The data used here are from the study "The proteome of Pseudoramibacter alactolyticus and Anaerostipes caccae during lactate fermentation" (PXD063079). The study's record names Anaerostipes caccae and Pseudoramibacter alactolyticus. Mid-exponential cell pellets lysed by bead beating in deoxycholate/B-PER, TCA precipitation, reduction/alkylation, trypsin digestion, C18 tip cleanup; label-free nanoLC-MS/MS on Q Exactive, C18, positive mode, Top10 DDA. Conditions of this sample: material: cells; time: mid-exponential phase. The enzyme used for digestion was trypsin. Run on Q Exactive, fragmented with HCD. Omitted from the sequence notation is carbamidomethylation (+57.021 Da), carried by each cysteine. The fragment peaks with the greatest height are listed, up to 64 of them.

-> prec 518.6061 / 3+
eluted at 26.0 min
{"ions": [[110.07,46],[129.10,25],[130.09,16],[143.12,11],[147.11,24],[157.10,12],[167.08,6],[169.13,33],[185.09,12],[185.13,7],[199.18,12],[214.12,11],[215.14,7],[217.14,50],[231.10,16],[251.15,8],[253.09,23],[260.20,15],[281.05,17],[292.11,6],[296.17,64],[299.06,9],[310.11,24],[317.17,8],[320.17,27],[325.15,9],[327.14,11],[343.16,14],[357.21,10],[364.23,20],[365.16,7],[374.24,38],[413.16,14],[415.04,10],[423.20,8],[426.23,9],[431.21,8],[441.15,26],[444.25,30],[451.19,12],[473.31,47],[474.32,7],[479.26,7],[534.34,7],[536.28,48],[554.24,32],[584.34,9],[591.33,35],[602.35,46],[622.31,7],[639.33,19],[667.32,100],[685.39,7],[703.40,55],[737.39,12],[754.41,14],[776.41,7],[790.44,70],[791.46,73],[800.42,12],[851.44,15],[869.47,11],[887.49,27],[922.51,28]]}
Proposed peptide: LLHDGMPSTEVNLK
Assignment confidence: 99%
Competing matches: nothing close
Mods: none
Elemental formula: C67H112N18O22S
Monoisotopic mass: 1552.7919 Da
Precursor mass error: +2.9 ppm
Organism: Anaerostipes caccae
Residues whose order the peaks leave open: L1-H3
Peaks accounted for: [(667.32, "b6"), (790.44, "y7"), (703.40, "y6"), (536.28, "b5"), (473.31, "y4"), (110.07, "immonium H"), (602.35, "y5"), (374.24, "y3"), (444.25, "y8^2"), (887.49, "y8"), (441.15, "internal HDGM"), (129.10, "y1-18"), (310.11, "internal HDG"), (147.11, "y1"), (253.09, "internal HD"), (364.23, "b3"), (639.33, "a6"), (231.10, "internal TE"), (130.09, "y1-17"), (260.20, "y2"), (343.16, "internal EVN"), (185.09, "internal PS"), (199.18, "a2"), (157.10, "internal PS-28"), (869.47, "y8-18"), (214.12, "internal VN"), (357.21, "y3-17"), (584.34, "y5-18"), (325.15, "internal EVN-18"), (423.20, "internal LHDG"), (251.15, "internal LH"), (685.39, "y6-18"), (479.26, "b4"), (167.08, "internal PS-18")]